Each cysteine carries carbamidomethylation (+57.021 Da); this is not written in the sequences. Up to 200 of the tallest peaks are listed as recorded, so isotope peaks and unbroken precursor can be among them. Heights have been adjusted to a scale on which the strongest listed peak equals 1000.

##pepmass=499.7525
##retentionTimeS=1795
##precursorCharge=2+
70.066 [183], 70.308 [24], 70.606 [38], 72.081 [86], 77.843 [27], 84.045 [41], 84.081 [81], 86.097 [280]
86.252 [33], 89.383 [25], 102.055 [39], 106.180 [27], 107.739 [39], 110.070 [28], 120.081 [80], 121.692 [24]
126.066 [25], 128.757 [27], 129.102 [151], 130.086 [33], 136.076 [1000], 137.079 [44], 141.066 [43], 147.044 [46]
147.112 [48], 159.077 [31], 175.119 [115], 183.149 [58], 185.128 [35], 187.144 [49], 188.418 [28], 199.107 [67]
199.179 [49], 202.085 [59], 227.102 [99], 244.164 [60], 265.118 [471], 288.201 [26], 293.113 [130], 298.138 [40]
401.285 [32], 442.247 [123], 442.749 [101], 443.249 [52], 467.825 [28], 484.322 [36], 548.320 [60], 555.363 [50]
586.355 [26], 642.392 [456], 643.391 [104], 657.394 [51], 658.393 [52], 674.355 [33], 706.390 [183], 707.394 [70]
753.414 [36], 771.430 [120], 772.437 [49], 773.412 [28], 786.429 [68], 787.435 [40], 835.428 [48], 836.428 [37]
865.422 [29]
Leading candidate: YESAM[Oxidation]LLR
Confidence: almost certain
Formula: C43H71N11O14S; Calculated mass: 997.4903 Da; Precursor mass error: +0.2 ppm; Explained intensity: 61%; Cleavages seen: 6 of 7; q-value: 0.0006; Precursor neutral mass: 997.490 Da; Order not shown by the fragments: S3-A4
Labelled peaks:
84.045,E-H2O immonium
86.097,L/I immonium
102.055,E immonium
136.076,Y immonium
137.079,Y immonium 13C
141.066,internal SA-H2O
159.077,internal SA
175.119,y1
265.118,a2
288.201,y2
293.113,b2
401.285,y3
484.322,y4-CH4SO
548.320,y4
555.363,y5-CH4SO
642.392,y6-CH4SO
643.391,y6-CH4SO 13C
706.390,y6
707.394,y6 13C
771.430,y7-CH4SO
772.437,y7-CH4SO 13C
835.428,y7
836.428,y7 13C

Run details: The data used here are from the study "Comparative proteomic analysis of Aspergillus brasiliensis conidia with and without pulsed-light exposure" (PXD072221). Sampled organism(s): Aspergillus brasiliensis CBS 101740. Proteins briefly migrated in SDS-PAGE, excised as a single band, cysteines alkylated, trypsin digested; label-free LC-MS/MS on a Q Exactive HF. Recorded for this sample: strain: CBS 101740; material: conidia; treatment: untreated control; dose: 0 J/cm2. The digesting enzyme was trypsin. The instrument used was Q Exactive HF.